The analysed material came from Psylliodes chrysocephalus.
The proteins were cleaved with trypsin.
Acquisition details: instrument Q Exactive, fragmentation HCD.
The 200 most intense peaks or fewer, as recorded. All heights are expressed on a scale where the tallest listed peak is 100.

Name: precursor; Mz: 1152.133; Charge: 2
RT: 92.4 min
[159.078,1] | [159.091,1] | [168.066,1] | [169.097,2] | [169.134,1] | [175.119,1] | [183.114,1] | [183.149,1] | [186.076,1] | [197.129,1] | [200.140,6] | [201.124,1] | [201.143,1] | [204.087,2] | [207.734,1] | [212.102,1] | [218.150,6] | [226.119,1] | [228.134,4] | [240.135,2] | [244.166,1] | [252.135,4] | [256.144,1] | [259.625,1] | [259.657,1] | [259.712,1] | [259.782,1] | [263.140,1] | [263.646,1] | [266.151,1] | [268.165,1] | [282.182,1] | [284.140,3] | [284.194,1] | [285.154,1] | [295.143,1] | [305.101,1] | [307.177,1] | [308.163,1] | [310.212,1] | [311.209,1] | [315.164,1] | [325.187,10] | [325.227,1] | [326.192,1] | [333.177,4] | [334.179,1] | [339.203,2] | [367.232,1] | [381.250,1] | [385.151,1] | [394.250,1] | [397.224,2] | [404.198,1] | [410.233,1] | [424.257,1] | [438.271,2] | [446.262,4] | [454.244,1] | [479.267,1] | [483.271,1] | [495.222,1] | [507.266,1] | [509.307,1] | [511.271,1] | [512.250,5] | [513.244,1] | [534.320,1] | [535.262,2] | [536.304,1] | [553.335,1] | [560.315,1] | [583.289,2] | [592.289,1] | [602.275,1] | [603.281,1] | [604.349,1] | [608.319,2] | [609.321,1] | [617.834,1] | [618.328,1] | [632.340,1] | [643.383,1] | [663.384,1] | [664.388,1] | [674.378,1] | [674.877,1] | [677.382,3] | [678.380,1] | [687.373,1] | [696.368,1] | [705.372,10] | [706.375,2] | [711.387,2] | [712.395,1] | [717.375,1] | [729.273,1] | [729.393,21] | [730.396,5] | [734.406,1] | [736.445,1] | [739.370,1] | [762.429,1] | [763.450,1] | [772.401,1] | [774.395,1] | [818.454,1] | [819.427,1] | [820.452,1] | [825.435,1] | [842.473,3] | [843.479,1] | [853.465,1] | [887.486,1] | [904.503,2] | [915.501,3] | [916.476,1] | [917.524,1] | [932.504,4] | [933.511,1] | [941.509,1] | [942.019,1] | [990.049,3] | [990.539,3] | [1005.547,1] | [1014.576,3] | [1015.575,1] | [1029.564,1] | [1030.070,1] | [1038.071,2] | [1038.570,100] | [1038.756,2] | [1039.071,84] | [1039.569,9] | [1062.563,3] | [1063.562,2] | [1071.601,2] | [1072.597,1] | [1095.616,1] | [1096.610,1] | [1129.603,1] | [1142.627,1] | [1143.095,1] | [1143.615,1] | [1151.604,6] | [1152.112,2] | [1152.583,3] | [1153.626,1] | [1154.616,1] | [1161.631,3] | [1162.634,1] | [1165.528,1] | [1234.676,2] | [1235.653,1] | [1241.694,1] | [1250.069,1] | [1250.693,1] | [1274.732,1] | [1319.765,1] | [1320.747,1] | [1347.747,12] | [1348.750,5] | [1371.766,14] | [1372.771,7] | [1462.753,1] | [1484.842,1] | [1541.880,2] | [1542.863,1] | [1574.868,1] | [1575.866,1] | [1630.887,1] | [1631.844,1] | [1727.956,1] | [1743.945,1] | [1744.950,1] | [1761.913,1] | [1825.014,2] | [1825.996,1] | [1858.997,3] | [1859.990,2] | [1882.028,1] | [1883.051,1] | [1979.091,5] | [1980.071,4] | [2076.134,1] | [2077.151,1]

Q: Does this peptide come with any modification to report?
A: No, none.

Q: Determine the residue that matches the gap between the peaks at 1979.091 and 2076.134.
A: Gap: 97.043 | Match: proline (P) | Residue mass: 97.053

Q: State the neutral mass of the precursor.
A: Subtract 1.00728 from the m/z and multiply the result by 2: 2302.251 Da.

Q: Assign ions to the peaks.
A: 218.150 [y2], 333.177 [y3], 446.262 [y4], 632.340 [y5], 729.393 [y6], 842.473 [y7], 1005.547 [y8], 1062.563 [y9], 1161.631 [y10], 1371.766 [y12], 1484.842 [y13], 1541.880 [y14], 1727.956 [y15], 1825.014 [y16], 1882.028 [y17], 941.509 [y17++], 1979.091 [y18], 990.049 [y18++], 2076.134 [y19], 1038.570 [y19++], 228.134 [b2], 325.187 [b3], 479.267 [b5], 932.504 [b9], 1142.627 [b11], 1241.694 [b12], 1574.868 [b15], 201.124 [y2-NH3], 315.164 [y3-H2O], 711.387 [y6-H2O], 677.382 [y12-H2O++], 762.429 [y14-H2O++], 904.503 [y16-NH3++], 307.177 [b3-H2O], 308.163 [b3-NH3], 200.140 [a2], 1143.615 [p-NH3++], 252.135 [internal PPG], 256.144 [internal PW-CO], 268.165 [internal GLP], 284.140 [internal PW], 310.212 [internal PIV], 334.179 [internal GYL], 367.232 [internal PIVG], 381.250 [internal GLPI], 397.224 [internal LPW], 454.244 [internal PWGL], 512.250 [internal PWLD], 583.289 [internal PWLDA], 592.289 [internal PPGPWG], 608.319 [internal PGPWGL], 643.383 [internal PIVGYL], 159.091 [Imm-W], 201.143 [a2 M+1], 326.192 [b3 M+1], 609.321 [internal PGPWGL M+1], 712.395 [y6-H2O M+1], 730.396 [y6 M+1], 843.479 [y7 M+1], 933.511 [b9 M+1], 1039.071 [y19++ M+1], 1039.569 [y19++ M+2], 1063.562 [y9 M+1], 1162.634 [y10 M+1], 1372.771 [y12 M+1], 1575.866 [b15 M+1], 2077.151 [y19 M+1]

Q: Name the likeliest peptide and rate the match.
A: NLPPGPWGLPIVGYLPWLDAK 99%

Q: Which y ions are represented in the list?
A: y2, y3, y4, y5, y6, y7, y8, y9, y10, y12, y13, y14, y15, y16, y17, y18 and y19.

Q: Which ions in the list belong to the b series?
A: b2, b3, b5, b9, b11, b12 and b15.

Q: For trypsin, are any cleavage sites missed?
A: Count: 0.

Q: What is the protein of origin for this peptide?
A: Cytochrome P450 (PSYICH_LOCUS2722, A0A9P0CD34), residues 39 to 59.